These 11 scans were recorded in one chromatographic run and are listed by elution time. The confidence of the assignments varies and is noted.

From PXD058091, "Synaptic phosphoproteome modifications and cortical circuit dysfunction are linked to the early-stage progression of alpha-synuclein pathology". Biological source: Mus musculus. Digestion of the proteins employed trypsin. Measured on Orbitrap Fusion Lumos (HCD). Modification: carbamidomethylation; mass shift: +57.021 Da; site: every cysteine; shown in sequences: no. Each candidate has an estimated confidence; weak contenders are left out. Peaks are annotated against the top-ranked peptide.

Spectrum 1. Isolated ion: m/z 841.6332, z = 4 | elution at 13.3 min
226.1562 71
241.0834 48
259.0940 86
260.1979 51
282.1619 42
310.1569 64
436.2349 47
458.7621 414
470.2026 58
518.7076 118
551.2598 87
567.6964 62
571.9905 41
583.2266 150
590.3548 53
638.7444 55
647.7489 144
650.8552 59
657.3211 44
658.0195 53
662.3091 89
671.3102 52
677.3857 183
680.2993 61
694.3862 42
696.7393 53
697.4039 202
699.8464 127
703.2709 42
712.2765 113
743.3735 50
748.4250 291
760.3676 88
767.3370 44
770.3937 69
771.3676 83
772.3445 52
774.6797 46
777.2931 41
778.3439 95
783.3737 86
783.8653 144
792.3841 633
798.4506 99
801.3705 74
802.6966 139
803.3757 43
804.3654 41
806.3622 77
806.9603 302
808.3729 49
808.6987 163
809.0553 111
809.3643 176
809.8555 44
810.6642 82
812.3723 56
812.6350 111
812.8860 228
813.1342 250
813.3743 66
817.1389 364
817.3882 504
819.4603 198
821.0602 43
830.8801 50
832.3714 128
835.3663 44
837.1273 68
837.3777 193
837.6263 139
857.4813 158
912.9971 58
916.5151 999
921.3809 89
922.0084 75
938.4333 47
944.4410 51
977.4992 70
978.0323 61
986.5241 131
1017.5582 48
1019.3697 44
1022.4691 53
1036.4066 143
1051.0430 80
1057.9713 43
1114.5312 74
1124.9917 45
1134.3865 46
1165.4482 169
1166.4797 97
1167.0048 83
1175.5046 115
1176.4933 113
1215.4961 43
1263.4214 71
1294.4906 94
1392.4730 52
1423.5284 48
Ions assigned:
ion	m/z
int(PK)	226.1562
int(EE-18)	241.0834
int(EE)	259.0940
y2	260.1979
b4	436.2349
y9^2	458.7621
b10-98^2	518.7076
b5	551.2598
b10^2	567.6964
y16^3	571.9905
b11-98^2	583.2266
y5	590.3548
b12-98^2	647.7489
y18^3	658.0195
y6	677.3857
b6	680.2993
y13^2	694.3862
b12^2	696.7393
int(PKKQNT)	697.4039
b13-98^2	712.2765
y7	748.4250
y15-17^2	798.4506
y15^2	806.9603
parent-98^4	817.1389
parent-98^4 13C	817.3882
y8	819.4603
parent-18^4	837.1273
parent-17^4	837.3777
parent-17^4 13C	837.6263
y16^2	857.4813
y17-18^2	912.9971
y9	916.5151
b9-98	921.3809
y17^2	922.0084
y25^3	938.4333
y18^2	986.5241
y10	1017.5582
b10-98	1036.4066
y19^2	1051.0430
b20-98^2	1124.9917
b10	1134.3865
b11-98	1165.4482
b21-98^2	1175.5046
b21-18^2	1215.4961
b11	1263.4214
b12-98	1294.4906
b12	1392.4730
b13-98	1423.5284
Proposed peptide: LANHDEGS(ph)DDEEEETPKKQNTPAASTTQLK (confident, 99%)
Chemical formula: C134H216N39O60P | Precursor error: +7.4 ppm | Backbone bonds with an ion: 17 of 29 | From protein: Coiled-coil and C2 domain-containing protein 1A (Cc2d1a, Q8K1A6) | Organism: Mus musculus | Precursor neutral mass: 3362.504 Da | Residues whose order the peaks leave open: L1-H4, G7-D10, P16-K17, K18-N20, T26-Q28, L29-K30

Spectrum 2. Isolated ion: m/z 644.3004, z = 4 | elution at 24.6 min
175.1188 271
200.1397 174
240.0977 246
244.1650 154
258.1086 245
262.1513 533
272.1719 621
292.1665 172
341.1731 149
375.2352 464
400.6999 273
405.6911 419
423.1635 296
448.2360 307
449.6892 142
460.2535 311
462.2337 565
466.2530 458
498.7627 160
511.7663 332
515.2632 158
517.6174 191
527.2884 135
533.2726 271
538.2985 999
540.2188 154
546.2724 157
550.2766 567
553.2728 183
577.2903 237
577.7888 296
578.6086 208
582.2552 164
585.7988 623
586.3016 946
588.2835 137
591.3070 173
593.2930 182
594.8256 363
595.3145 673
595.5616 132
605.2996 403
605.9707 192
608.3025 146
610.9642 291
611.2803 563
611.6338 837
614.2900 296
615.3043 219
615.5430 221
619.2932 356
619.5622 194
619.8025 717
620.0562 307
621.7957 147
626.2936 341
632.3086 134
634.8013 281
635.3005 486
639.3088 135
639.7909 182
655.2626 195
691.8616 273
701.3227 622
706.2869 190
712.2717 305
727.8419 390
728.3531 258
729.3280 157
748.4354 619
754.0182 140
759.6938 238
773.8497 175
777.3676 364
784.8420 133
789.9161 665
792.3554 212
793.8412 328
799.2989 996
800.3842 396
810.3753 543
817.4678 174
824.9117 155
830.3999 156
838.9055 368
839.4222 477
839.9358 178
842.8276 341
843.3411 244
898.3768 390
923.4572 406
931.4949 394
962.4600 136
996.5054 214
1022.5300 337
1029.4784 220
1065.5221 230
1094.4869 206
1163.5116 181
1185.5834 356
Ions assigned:
ion	m/z
y1	175.1188
b2	200.1397
int(GAE-18)	240.0977
int(GAE)	258.1086
y2	272.1719
b7^2	341.1731
y8-98^2	400.6999
b8^2	405.6911
y8^2	449.6892
b9^2	462.2337
y10-98^2	498.7627
b10^2	511.7663
y4	540.2188
b5	553.2728
y11-98^2	582.2552
b11^2	593.2930
y6-98	614.2900
parent-98^4	619.8025
parent-98^4 13C	620.0562
parent-18^4	639.7909
b13-98^2	691.8616
y7-98	701.3227
y6	712.2717
y13-98^2	727.8419
y14-98^2	777.3676
b15-98^2	789.9161
y21^3	792.3554
y7	799.2989
y8-98	800.3842
b8	810.3753
b15-17^2	830.3999
b15^2	838.9055
y8	898.3768
b9	923.4572
y18-98^2	962.4600
y10-98	996.5054
b10	1022.5300
y10	1094.4869
y11-98	1163.5116
b11	1185.5834
Proposed peptide: AKTDHGAEIVYKS(ph)PVVSGDTS(ph)PR (probable, 85%); AKTDHGAEIVYKS(ph)PVVSGDT(ph)SPR (unlikely, 15%)
The peaks do not settle the modification site.
Chemical formula: C104H170N30O42P2 | Precursor error: +6.2 ppm | Backbone bonds with an ion: 14 of 22 | From protein: Microtubule-associated protein tau (Mapt, P10637) | Organism: Mus musculus | Precursor neutral mass: 2573.172 Da | Residues whose order the peaks leave open: A1-K2, T3-H5, G6-A7, K12-S13, P14-V15, G18-D19, T20-S21

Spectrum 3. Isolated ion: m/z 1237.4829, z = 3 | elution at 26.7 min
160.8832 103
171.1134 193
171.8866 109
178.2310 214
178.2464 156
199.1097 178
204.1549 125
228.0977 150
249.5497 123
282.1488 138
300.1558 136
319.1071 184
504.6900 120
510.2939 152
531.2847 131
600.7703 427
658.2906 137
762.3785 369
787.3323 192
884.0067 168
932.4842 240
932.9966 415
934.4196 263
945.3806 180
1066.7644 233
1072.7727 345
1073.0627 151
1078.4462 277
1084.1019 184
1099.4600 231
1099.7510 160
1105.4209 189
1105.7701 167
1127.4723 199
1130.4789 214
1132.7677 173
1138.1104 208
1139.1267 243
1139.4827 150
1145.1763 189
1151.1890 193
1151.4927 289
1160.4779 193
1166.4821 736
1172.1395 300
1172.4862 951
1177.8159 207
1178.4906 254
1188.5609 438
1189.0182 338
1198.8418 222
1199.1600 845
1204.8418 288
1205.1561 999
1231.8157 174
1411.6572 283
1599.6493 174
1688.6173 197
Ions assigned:
ion	m/z
a2	171.1134
b2	199.1097
b3-18	282.1488
b3	300.1558
b5	510.2939
y10^2	600.7703
y11^2	658.2906
y6	762.3785
y13^2	787.3323
y8	934.4196
parent-17^3	1231.8157
Proposed peptide: TPTPLM(ox)ANDS(ph)TETS(ph)EAGEEEEDHEGDSENKER (unlikely, 25%); TPTPLM(ox)ANDS(ph)T(ph)ETSEAGEEEEDHEGDSENKER (unlikely, 15%); TPTPLM(ox)ANDS(ph)TET(ph)SEAGEEEEDHEGDSENKER (unlikely, 10%); TPTPLM(ox)ANDSTET(ph)S(ph)EAGEEEEDHEGDSENKER (unlikely, 10%)
The peaks do not settle the modification site.
Precursor neutral mass: 3709.427 Da

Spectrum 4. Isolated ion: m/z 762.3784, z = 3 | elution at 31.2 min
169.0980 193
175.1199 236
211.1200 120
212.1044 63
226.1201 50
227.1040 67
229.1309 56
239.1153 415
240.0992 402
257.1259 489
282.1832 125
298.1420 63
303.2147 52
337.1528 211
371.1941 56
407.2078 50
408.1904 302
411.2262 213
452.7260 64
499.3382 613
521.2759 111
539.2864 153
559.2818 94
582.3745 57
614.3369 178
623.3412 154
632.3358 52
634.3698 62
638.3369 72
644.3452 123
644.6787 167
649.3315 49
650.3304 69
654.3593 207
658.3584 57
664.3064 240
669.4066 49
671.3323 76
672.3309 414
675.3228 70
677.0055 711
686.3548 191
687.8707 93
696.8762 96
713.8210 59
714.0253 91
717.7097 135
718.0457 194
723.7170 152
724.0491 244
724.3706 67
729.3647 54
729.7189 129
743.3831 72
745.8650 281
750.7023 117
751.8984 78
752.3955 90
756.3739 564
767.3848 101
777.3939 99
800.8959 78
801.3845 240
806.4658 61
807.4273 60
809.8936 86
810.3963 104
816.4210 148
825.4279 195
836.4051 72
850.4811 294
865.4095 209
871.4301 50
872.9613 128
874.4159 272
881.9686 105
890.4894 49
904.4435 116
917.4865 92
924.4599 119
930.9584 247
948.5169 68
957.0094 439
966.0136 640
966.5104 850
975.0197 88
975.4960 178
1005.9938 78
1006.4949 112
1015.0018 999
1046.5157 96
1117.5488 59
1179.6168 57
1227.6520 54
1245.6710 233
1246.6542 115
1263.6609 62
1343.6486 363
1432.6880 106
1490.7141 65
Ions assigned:
ion	m/z
int(PA)	169.0980
y1	175.1199
int(QP)	226.1201
int(PE)	227.1040
a2	229.1309
b2-18	239.1153
b2-17	240.0992
b2	257.1259
int(PAL)	282.1832
int(PEA)	298.1420
y2	303.2147
b3-17	337.1528
int(LEQ)	371.1941
b4-18	407.2078
b4-17	408.1904
int(PALE)	411.2262
y7^2	452.7260
y4	499.3382
b5-17	521.2759
int(PALEQ)	539.2864
y10^2	559.2818
y5-98	582.3745
y12-98^2	623.3412
b6-18	649.3315
y6-98	669.4066
y12^2	672.3309
y18^3	677.0055
int(PALEQF)	686.3548
y13-98^2	696.8762
parent-98^3	729.7189
y13^2	745.8650
parent-18^3	756.3739
y6	767.3848
b7-18	777.3939
y14-18^2	800.8959
y14-17^2	801.3845
y7-98	806.4658
y14^2	809.8936
y14^2 13C	810.3963
y15-98^2	825.4279
y15-18^2	865.4095
y15^2	874.4159
y16-98^2	881.9686
y7	904.4435
y17-98^2	917.4865
b8-18	924.4599
y16^2	930.9584
y18-98^2	966.0136
y18-98^2 13C	966.5104
y18-18^2	1005.9938
y18-17^2	1006.4949
y18^2	1015.0018
y9	1046.5157
y10	1117.5488
y12-98	1245.6710
y12	1343.6486
y13	1490.7141
Proposed peptide: QQPALEQFPEAAAHST(ph)PVKR (probable, 90%); QQPALEQFPEAAAHS(ph)TPVKR (unlikely, 5%)
The peaks do not settle the modification site.
Chemical formula: C97H154N29O33P | Precursor error: +5.8 ppm | Backbone bonds with an ion: 13 of 19 | Precursor neutral mass: 2284.113 Da | Residues whose order the peaks leave open: P3-A4, P9-E10, S15-T16, P17-V18

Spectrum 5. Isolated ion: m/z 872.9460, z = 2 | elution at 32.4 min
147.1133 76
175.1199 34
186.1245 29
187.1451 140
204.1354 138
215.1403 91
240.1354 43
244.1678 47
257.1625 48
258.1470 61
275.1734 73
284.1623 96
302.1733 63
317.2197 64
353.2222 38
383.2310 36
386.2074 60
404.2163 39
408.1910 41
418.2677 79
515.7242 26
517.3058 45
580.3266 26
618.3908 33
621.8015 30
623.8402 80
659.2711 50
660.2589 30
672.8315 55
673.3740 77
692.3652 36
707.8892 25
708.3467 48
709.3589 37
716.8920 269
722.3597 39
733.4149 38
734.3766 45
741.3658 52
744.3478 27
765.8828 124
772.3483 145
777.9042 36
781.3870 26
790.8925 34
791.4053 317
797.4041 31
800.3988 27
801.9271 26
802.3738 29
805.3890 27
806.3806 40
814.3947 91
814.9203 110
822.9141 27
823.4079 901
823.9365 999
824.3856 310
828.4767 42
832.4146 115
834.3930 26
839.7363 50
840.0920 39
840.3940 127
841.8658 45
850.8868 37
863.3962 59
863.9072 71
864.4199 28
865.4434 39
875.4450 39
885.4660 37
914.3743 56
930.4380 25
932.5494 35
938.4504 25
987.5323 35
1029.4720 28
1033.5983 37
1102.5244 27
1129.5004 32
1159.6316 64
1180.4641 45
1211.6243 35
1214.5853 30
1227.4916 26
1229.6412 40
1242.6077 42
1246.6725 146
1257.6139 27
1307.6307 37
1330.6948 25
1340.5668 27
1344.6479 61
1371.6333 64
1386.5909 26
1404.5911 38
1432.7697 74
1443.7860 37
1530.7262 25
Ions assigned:
ion	m/z
y1	147.1133
y2-18	186.1245
a2	187.1451
y2	204.1354
b2	215.1403
b3-18	284.1623
b3	302.1733
y3	317.2197
b4-18	383.2310
y4	418.2677
y10^2	517.3058
y12-98^2	580.3266
y6	618.3908
y13-98^2	623.8402
y13^2	672.8315
y14-98^2	673.3740
y15-98^2	716.8920
y14^2	722.3597
y7	733.4149
y15^2	765.8828
b16-18^2	790.8925
parent-17^2	864.4199
y9	932.5494
y10	1033.5983
y12-98	1159.6316
b13-98	1229.6412
y13-98	1246.6725
y12	1257.6139
b14-98	1330.6948
y13	1344.6479
y15-98	1432.7697
b15-98	1443.7860
Proposed peptide: TISVSGS(ph)TAKDTVTIGK (probable, 95%)
Chemical formula: C70H126N19O30P | Precursor error: +6.8 ppm | Backbone bonds with an ion: 12 of 16 | From protein: DmX-like protein 2 (Dmxl2, Q8BPN8) | Organism: Mus musculus | Precursor neutral mass: 1743.877 Da | Residues whose order the peaks leave open: T1-I2, G6-S7, A9-K10, T12-V13

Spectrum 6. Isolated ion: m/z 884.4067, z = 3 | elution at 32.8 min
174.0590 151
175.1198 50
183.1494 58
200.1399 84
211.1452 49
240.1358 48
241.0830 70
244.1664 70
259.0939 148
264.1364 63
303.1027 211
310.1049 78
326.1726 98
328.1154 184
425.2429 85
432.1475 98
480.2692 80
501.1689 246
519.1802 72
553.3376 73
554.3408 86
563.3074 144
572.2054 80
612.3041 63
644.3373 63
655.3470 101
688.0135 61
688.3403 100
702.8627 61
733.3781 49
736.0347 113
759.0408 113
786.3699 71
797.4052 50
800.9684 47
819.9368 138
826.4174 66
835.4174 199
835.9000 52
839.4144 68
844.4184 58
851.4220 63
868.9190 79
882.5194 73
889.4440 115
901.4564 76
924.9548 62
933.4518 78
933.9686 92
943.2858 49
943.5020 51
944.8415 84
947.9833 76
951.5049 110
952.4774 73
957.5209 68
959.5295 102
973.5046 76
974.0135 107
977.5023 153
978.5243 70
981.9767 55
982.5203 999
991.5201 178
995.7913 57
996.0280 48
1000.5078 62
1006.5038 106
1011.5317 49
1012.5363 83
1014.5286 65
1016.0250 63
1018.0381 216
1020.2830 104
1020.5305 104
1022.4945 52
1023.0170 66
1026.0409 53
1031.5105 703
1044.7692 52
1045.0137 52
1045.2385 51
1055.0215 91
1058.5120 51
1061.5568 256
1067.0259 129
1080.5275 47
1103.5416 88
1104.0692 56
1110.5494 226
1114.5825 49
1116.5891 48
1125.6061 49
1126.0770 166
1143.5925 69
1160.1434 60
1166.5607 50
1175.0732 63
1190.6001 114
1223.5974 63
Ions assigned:
ion	m/z
b1	174.0590
y1	175.1198
int(LP-28)	183.1494
int(LP)	211.1452
int(EE-18)	241.0830
int(EE)	259.0939
b2	303.1027
int(PVE)	326.1726
b3	432.1475
y8^2	480.2692
b4-18	501.1689
b4	519.1802
y10-98^2	563.3074
b5-18	572.2054
y10^2	612.3041
y15-98^2	819.9368
y15^2	868.9190
y16^2	933.4518
y8	959.5295
y18-98^2	982.5203
y19-98^2	1018.0381
y18-18^2	1022.4945
y18-17^2	1023.0170
y18^2	1031.5105
y19-17^2	1058.5120
y20-98^2	1061.5568
y19^2	1067.0259
y20^2	1110.5494
y10-98	1125.6061
y21-98^2	1126.0770
y21-17^2	1166.5607
y21^2	1175.0732
y22-98^2	1190.6001
y10	1223.5974
Proposed peptide: (ac)-MEESAPVESQGQLPS(ph)PHHGSLRR (probable, 85%)
Chemical formula: C107H172N35O40PS | Precursor error: +0.9 ppm | Backbone bonds with an ion: 10 of 22 | From protein: Transmembrane protein 169 (Tmem169, Q8BG50) | Organism: Mus musculus | Precursor neutral mass: 2650.198 Da | Residues whose order the peaks leave open: P6-V7, S9-L13, P14-S15, P16-R22

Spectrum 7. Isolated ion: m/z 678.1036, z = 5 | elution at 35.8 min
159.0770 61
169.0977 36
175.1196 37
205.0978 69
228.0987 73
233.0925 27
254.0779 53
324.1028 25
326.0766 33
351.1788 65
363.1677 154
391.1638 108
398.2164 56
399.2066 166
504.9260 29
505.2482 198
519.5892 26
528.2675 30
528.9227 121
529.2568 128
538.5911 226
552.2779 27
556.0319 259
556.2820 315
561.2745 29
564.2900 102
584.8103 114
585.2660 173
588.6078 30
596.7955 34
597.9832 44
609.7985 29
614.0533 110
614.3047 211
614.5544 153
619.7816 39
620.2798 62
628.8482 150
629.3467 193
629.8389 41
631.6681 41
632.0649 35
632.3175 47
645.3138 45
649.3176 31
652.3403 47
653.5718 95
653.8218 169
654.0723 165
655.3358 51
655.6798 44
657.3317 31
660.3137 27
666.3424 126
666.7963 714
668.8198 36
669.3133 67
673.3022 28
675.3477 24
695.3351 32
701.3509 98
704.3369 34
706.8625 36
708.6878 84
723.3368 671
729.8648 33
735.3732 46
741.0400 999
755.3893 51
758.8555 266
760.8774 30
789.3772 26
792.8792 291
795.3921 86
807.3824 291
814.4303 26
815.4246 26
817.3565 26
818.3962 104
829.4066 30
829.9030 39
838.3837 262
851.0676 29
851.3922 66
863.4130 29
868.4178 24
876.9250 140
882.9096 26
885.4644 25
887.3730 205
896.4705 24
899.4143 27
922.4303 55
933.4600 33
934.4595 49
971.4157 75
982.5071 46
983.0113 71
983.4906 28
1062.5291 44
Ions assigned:
ion	m/z
y1	175.1196
b4	398.2164
y6^2	399.2066
y8^2	505.2482
b10^2	528.2675
y13^3	538.5911
b11^2	584.8103
y9^2	585.2660
b12-18^2	657.3317
b12^2	666.3424
y10^2	666.7963
y11^2	723.3368
b7	755.3893
y12^2	758.8555
y13^2	807.3824
b15-98^2	838.3837
b15^2	887.3730
y15-98^2	899.4143
b17-98^2	922.4303
b17^2	971.4157
Proposed peptide: SGPRPPYKGDIYCS(ph)DPALYCPDEREHAR (probable, 90%); SGPRPPYKGDIY(ph)CSDPALYCPDEREHAR (unlikely, 10%)
The peaks do not settle the modification site.
Chemical formula: C142H213N42O49PS2 | Precursor error: +5.0 ppm | Backbone bonds with an ion: 13 of 27 | From protein: Brain-enriched guanylate kinase-associated protein (Begain, Q68EF6) | Organism: Mus musculus | Precursor neutral mass: 3385.482 Da | Residues whose order the peaks leave open: S1-R4, P5-Y7, K8-D10, C13-D15, P21-D22, E23-A27

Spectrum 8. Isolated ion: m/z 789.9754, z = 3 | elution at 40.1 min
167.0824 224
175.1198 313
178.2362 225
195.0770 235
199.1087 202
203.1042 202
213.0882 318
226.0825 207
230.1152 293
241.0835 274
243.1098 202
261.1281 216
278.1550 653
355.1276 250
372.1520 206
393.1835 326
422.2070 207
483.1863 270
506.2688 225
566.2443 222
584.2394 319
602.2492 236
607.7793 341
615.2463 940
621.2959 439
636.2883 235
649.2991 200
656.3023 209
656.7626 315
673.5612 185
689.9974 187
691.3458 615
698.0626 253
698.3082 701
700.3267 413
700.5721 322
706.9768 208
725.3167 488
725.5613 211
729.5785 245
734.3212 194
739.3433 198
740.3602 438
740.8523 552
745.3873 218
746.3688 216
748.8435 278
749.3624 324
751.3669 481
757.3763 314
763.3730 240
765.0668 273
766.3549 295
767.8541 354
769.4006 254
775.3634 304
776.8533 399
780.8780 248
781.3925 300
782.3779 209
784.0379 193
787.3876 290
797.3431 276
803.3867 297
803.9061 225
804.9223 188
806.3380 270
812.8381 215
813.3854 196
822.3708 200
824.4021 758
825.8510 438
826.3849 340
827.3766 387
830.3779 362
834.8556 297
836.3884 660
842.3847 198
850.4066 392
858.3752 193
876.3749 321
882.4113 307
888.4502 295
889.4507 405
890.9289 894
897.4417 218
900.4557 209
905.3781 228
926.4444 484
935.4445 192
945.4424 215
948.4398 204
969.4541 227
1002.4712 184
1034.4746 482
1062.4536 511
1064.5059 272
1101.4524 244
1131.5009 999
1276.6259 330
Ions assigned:
ion	m/z
b2-18	241.0835
y2-17	261.1281
y2	278.1550
b3-18	355.1276
int(ENQ)	372.1520
y3	393.1835
b4-18	483.1863
y4	506.2688
b5-18	584.2394
b5	602.2492
y10^2	615.2463
y5	621.2959
y11-98^2	656.7626
y6	749.3624
y14-98^2	806.3380
y15-98^2	834.8556
y7	850.4066
y10-98	1131.5009
Proposed peptide: EENQTGPTTT(ph)PS(ph)DTQDLDMK (probable, 85%); EENQTGPT(ph)TTPS(ph)DTQDLDMK (unlikely, 10%)
The peaks do not settle the modification site.
Chemical formula: C88H144N24O46P2S | Precursor error: +7.6 ppm | Backbone bonds with an ion: 8 of 19 | From protein: Paralemmin-1 (Palm, Q9Z0P4) | Organism: Mus musculus | Precursor neutral mass: 2366.904 Da | Residues whose order the peaks leave open: E1-T5, G6-T10, P11-D13, M19-K20

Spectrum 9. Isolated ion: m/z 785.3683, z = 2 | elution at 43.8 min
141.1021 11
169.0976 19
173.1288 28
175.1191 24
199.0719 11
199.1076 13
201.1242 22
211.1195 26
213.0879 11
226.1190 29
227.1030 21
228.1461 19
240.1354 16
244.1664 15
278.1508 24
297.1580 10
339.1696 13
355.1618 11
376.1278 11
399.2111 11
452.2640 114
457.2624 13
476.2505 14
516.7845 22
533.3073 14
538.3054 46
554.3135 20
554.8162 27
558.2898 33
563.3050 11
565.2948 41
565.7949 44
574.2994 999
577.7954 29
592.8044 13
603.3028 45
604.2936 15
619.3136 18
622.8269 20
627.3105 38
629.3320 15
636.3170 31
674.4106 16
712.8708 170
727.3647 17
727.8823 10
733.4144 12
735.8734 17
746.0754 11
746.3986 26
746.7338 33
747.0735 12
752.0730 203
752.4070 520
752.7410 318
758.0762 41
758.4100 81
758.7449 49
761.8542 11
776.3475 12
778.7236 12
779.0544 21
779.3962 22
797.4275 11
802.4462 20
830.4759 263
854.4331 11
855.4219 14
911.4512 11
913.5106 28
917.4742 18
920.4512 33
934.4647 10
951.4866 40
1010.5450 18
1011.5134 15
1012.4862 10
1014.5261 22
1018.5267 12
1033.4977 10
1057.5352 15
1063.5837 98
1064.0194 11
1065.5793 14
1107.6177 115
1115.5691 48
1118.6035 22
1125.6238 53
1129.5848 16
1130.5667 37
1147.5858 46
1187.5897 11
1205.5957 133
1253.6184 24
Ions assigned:
ion	m/z
a2	173.1288
y1	175.1191
b2	201.1242
y2-18	228.1461
y10^2	558.2898
y11-98^2	592.8044
y12-98^2	636.3170
y7	802.4462
y8	917.4742
y9	1018.5267
y10	1115.5691
Proposed peptide: SLSS(ph)PTDNLELSAR (probable, 85%)
Chemical formula: C61H105N18O28P | Precursor error: +8.7 ppm | Backbone bonds with an ion: 6 of 13 | From protein: ARF GTPase-activating protein GIT1 (Git1, Q68FF6) | Organism: Mus musculus | Precursor neutral mass: 1568.722 Da | Residues whose order the peaks leave open: S1-L2, S3-S4, N8-A13

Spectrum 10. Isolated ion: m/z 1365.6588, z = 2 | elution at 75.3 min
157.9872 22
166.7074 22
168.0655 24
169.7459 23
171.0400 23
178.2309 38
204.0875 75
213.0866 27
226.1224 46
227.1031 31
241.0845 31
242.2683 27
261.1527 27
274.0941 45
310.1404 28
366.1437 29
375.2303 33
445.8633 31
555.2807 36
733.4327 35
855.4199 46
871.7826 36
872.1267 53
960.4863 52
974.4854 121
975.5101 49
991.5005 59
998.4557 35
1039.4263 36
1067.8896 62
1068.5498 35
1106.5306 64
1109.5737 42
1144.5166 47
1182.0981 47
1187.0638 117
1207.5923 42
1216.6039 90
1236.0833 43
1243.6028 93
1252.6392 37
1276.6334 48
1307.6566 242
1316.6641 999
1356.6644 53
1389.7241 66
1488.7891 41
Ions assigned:
ion	m/z
y3	375.2303
y9-17	974.4854
y9	991.5005
y10	1106.5306
b11-98	1144.5166
y22^2	1182.0981
b23-98^2	1187.0638
y23-98^2	1216.6039
b12-98	1243.6028
y12	1276.6334
parent-98^2	1316.6641
y13	1389.7241
y14	1488.7891
Proposed peptide: SLS(ph)TSGESLYHVLGLDKNATSDDIK (possible, 45%); S(ph)LSTSGESLYHVLGLDKNATSDDIK (unlikely, 15%); SLSTSGES(ph)LYHVLGLDKNATSDDIK (unlikely, 10%); SLSTS(ph)GESLYHVLGLDKNATSDDIK (unlikely, 10%)
The peaks do not settle the modification site.
Precursor neutral mass: 2729.303 Da

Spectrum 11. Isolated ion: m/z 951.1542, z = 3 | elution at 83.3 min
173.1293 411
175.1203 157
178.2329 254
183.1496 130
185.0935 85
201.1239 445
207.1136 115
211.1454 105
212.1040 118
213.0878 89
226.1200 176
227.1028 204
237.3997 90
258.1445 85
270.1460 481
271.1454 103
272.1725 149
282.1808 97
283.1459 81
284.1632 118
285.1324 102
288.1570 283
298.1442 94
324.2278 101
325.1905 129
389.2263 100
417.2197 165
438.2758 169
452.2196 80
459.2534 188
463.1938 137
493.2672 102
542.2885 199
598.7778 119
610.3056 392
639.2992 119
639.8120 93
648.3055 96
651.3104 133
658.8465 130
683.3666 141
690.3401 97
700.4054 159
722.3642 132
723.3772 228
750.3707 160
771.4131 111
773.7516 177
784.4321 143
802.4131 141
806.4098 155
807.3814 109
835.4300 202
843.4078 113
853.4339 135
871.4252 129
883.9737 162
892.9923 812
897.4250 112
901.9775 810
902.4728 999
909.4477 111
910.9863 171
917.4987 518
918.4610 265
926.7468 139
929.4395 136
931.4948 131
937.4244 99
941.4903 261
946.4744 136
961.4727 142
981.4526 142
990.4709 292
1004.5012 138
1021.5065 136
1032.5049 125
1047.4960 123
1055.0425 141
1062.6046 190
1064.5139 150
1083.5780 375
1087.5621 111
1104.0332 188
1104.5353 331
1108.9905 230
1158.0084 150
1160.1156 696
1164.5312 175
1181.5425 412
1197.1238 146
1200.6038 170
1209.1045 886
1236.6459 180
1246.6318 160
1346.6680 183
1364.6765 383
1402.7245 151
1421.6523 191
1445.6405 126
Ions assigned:
ion	m/z
a2	173.1293
y1	175.1203
b2	201.1239
b3-18	270.1460
int(PAL)	282.1808
b3	288.1570
int(PIL)	324.2278
int(LNP)	325.1905
b4-18	417.2197
y9^2	459.2534
y11-98^2	542.2885
y6	610.3056
y17-18^2	897.4250
y9	917.4987
y19-98^2	941.4903
y19-18^2	981.4526
y19^2	990.4709
y20^2	1047.4960
y21-98^2	1055.0425
y11-98	1083.5780
y21^2	1104.0332
y21^2 13C	1104.5353
y23-98^2	1160.1156
y11-17	1164.5312
y11	1181.5425
y23-17^2	1200.6038
y23^2	1209.1045
Proposed peptide: SLSFPILNPALSQSSQPS(ph)PPLPGSHGR (probable, 90%)
Chemical formula: C123H196N35O41P | Precursor error: +12.0 ppm | Backbone bonds with an ion: 10 of 26 | From protein: RING finger protein 214 (Rnf214, Q8BFU3) | Organism: Mus musculus | Precursor neutral mass: 2850.441 Da | Residues whose order the peaks leave open: S1-L2, P5-I6, P9-Q16, P17-S18, P19-L21, P22-G26